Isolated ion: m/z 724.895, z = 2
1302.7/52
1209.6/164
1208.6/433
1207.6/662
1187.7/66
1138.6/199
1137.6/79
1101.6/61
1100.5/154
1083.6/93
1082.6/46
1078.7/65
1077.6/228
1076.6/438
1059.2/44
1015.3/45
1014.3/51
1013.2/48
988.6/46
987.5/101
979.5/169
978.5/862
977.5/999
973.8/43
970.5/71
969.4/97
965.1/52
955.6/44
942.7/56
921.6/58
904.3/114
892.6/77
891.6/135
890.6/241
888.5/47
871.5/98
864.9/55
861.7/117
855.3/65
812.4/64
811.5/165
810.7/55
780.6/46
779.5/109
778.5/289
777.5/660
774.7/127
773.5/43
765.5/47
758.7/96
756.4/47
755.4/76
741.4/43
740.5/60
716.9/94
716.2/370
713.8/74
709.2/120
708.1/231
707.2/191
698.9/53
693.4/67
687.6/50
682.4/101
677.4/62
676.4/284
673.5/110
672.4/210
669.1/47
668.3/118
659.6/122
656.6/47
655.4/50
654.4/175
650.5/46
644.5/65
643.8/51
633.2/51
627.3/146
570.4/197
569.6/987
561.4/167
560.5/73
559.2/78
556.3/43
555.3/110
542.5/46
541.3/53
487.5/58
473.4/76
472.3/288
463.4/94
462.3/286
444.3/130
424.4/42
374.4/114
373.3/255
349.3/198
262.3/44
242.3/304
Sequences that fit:
#1 LQMVSITDVLSSR, probability 0.99
Mods: none; Calculated monoisotopic mass: 1447.7705 Da; Explained intensity: 55%; Backbone bonds with an ion: 11 of 12; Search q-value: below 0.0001; Order not shown by the fragments: S12-R13
Peak labels: 262.3 [y2]; 349.3 [y3]; 462.3 [y4]; 561.4 [y5]; 676.4 [y6]; 777.5 [y7]; 890.6 [y8]; 977.5 [y9]; 1076.6 [y10]; 1207.6 [y11]; 668.3 [y12++]; 242.3 [b2]; 373.3 [b3]; 472.3 [b4]; 559.2 [b5]; 672.4 [b6]; 773.5 [b7]; 888.5 [b8]; 987.5 [b9]; 1100.5 [b10]; 1187.7 [b11]; 541.3 [b5-H2O]; 654.4 [b6-H2O]; 755.4 [b7-H2O]; 871.5 [b8-NH3]; 1082.6 [b10-H2O]; 1083.6 [b10-NH3]; 444.3 [a4 or y4-H2O]; 716.2 [parent-H2O++]; 463.4 [y4 isotope]; 473.4 [b4 isotope]; 673.5 [b6 isotope]; 677.4 [y6 isotope]; 778.5 [y7 isotope]; 891.6 [y8 isotope]; 988.6 [b9 isotope]; 1077.6 [y10 isotope]; 1101.6 [b10 isotope]; 1208.6 [y11 isotope]

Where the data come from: The study covers Bathymodiolus thermophilus and Bathymodiolus azoricus. Conditions of this sample: material: gill tissue. Proteins were proteolysed with trypsin. Fragment m/z values are accurate only to about 0.5.